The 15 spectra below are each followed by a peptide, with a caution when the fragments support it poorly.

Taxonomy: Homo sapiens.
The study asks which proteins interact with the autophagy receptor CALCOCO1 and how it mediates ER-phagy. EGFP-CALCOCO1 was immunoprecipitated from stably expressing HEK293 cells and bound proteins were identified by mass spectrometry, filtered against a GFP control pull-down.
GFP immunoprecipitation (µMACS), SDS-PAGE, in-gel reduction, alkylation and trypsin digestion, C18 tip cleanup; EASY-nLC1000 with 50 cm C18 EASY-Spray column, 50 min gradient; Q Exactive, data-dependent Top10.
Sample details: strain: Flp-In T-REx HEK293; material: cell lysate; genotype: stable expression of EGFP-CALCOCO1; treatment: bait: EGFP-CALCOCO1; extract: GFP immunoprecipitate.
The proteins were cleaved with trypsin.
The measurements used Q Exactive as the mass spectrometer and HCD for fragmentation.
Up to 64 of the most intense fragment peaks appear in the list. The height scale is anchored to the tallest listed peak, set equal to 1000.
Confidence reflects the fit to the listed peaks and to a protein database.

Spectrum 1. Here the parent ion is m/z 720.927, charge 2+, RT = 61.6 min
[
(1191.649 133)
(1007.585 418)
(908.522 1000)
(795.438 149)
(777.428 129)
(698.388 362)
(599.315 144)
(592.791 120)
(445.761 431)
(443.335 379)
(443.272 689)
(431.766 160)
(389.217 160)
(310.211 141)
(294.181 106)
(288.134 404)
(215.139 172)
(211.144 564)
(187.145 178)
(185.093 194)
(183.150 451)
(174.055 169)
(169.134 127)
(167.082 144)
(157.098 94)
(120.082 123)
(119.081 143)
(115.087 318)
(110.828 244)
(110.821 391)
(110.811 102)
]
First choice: unassigned

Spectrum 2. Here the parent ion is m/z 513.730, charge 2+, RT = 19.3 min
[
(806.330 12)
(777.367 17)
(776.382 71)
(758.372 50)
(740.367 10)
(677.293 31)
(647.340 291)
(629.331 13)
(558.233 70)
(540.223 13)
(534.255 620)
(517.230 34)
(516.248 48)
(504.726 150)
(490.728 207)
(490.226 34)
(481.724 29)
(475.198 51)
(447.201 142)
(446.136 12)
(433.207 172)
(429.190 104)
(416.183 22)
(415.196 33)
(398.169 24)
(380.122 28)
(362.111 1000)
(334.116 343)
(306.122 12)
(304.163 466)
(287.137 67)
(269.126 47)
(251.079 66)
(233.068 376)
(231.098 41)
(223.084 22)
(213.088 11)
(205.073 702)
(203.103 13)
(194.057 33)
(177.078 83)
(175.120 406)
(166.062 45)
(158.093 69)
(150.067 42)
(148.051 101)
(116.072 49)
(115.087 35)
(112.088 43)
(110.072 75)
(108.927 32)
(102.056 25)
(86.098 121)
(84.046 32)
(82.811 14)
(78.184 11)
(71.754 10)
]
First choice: unknown

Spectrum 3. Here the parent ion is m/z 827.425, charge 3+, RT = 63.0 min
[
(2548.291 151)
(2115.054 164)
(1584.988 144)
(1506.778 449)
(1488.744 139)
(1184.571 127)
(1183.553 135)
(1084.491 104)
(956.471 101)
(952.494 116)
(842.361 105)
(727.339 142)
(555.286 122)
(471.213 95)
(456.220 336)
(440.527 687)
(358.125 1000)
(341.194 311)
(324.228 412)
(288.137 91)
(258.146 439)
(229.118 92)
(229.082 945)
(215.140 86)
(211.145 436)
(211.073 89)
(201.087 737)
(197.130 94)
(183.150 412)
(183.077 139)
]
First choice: no reliable match

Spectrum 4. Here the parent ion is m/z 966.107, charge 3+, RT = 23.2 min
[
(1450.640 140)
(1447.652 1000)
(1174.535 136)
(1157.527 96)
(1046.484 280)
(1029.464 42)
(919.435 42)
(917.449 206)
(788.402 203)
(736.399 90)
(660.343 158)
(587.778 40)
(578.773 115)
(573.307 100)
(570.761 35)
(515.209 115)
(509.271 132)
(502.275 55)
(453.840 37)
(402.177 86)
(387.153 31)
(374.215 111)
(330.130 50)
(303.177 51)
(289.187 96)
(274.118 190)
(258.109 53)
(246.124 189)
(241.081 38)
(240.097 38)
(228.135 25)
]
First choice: no peptide assigned

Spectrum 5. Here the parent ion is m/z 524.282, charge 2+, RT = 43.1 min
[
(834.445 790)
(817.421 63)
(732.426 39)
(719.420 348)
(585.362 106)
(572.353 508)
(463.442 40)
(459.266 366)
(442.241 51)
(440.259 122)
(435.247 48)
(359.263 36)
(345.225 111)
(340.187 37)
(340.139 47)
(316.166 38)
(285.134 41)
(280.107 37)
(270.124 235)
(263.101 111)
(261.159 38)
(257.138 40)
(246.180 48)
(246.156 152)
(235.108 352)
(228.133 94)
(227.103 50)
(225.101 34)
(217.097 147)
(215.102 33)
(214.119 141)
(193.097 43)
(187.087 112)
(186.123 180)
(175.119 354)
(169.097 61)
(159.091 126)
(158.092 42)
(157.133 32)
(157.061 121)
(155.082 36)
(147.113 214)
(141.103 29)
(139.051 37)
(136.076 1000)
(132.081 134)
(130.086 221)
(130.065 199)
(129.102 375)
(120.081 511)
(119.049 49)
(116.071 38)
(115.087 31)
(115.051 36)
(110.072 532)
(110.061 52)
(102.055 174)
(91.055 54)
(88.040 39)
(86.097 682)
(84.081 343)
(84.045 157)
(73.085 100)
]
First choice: unassigned

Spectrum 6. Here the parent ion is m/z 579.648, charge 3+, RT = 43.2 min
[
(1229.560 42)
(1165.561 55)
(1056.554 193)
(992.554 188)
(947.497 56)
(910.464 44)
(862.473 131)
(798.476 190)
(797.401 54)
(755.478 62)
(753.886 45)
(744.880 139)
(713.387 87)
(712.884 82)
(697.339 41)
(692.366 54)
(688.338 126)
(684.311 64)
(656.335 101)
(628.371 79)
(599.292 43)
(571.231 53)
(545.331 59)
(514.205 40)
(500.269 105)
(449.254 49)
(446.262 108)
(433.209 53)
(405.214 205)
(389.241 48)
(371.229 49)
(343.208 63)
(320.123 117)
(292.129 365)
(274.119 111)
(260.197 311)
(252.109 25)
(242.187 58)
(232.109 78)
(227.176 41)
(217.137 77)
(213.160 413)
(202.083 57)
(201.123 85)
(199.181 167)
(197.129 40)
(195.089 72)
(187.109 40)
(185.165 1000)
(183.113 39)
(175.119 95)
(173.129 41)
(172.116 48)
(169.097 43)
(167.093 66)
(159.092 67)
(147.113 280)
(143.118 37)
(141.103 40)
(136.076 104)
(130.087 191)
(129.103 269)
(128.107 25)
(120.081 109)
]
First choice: no reliable match

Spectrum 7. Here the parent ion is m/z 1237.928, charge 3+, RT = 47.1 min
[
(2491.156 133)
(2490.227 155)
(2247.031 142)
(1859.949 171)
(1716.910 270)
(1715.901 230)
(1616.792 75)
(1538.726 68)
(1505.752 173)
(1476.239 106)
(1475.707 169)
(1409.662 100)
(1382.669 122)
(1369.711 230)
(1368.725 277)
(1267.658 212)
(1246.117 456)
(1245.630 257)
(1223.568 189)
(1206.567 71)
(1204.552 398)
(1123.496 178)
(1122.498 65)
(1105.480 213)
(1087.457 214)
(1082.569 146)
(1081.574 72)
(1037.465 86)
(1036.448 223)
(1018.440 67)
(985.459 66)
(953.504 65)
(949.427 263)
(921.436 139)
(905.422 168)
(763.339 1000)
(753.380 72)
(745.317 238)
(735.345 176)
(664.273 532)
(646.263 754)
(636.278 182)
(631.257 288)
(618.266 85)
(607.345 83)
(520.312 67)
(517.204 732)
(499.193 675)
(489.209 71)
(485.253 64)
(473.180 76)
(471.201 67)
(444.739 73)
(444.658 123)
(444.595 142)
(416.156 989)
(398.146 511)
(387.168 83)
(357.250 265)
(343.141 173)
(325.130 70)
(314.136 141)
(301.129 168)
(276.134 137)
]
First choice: none found

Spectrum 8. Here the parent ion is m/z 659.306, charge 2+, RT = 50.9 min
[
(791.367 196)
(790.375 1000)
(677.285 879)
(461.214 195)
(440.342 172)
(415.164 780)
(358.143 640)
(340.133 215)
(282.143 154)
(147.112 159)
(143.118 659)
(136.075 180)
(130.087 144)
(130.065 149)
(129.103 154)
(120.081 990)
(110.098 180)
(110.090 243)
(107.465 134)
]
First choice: unidentified

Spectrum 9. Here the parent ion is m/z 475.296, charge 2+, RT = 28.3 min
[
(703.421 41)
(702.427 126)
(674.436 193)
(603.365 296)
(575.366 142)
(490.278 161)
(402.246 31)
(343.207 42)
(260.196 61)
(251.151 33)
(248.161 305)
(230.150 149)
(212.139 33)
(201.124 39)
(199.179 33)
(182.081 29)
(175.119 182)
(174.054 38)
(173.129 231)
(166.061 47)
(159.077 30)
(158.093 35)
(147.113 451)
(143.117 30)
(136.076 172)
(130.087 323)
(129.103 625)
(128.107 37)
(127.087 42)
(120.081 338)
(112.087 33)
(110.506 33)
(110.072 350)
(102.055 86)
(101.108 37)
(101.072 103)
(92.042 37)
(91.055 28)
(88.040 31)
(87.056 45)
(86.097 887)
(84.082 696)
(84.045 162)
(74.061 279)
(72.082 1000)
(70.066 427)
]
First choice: RVSFLVTK (confidence 0.70)
Peak annotations: 72.082 is imm V, 74.061 is imm T, 84.082 is imm K-NH3, 86.097 is imm L/I, 101.108 is imm K, 112.087 is imm R-NH3, 120.081 is imm F, 129.103 is y1-H2O, 130.087 is y1-NH3, 147.113 is y1, 173.129 is VT-CO internal, 201.124 is VT internal, 230.150 is y2-H2O, 248.161 is y2, 343.207 is b3, 402.246 is b7²⁺, 490.278 is b4, 575.366 is a5, 603.365 is b5, 674.436 is a6, 702.427 is b6

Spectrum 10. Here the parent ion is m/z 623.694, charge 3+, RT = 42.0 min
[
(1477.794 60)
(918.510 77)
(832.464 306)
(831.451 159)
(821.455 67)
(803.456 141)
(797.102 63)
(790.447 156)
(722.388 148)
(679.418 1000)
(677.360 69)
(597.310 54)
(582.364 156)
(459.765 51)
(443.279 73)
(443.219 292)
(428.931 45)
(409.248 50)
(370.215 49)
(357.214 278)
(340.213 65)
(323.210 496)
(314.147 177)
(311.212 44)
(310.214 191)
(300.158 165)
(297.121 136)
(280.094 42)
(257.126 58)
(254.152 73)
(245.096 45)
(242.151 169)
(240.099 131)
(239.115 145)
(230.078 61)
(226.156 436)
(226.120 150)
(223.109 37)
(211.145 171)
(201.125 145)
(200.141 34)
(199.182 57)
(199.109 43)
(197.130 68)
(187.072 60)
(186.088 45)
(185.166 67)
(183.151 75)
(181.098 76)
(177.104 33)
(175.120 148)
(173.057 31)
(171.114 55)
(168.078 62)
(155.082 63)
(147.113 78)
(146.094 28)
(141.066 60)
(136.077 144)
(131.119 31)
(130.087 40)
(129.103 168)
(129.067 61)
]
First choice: no reliable match

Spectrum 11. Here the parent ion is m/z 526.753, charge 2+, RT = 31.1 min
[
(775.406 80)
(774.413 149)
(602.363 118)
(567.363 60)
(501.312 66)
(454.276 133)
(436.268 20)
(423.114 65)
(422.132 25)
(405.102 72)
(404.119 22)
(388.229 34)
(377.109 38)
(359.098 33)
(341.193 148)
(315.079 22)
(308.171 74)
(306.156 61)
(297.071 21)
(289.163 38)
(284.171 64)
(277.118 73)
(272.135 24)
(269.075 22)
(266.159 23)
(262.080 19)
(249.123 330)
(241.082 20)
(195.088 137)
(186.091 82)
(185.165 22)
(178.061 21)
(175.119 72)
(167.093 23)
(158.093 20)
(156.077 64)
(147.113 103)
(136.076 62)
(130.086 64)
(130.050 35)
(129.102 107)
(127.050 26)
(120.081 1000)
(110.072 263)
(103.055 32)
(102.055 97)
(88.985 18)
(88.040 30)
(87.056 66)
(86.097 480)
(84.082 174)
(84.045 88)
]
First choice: no peptide assigned

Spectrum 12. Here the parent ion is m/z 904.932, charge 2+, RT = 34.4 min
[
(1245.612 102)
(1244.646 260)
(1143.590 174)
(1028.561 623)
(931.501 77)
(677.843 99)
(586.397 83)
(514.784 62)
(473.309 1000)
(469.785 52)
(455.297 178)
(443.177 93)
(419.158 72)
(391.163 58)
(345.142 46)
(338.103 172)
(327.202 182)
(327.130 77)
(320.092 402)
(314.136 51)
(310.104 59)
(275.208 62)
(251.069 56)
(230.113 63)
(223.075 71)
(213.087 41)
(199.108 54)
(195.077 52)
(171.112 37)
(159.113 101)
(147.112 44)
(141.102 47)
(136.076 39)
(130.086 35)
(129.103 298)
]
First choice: unassigned

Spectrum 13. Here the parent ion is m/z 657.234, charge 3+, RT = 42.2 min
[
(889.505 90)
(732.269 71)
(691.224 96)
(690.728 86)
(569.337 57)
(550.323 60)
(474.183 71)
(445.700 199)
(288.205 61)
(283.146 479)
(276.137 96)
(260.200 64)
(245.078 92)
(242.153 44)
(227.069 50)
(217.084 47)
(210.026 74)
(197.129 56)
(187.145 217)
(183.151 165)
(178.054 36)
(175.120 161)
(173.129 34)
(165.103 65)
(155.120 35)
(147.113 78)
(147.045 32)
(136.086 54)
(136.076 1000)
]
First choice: not identified

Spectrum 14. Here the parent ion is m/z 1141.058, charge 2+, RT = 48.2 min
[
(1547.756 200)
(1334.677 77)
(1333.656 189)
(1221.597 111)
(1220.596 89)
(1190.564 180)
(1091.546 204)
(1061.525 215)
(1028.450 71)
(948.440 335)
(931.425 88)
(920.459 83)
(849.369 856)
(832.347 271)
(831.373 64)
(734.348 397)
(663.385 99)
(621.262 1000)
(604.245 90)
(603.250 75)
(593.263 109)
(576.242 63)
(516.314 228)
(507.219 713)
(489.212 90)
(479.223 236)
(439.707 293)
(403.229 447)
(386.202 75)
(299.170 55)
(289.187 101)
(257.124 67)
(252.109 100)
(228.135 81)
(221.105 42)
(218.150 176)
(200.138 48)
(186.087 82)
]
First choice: unknown

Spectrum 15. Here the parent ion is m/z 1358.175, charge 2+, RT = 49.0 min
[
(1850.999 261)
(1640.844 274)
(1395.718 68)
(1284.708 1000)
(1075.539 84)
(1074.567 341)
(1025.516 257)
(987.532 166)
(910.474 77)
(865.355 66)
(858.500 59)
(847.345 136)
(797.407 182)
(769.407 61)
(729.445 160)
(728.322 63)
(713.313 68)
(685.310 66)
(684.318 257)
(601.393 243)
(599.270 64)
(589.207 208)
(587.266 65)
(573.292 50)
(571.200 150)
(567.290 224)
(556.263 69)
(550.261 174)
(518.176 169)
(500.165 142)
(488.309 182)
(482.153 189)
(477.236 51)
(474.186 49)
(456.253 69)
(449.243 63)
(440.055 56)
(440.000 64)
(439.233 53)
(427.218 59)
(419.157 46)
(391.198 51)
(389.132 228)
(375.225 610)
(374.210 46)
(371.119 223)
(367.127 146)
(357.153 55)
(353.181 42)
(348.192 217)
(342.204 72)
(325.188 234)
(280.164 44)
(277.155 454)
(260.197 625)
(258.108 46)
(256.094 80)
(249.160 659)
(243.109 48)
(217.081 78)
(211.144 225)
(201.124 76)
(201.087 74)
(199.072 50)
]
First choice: unassigned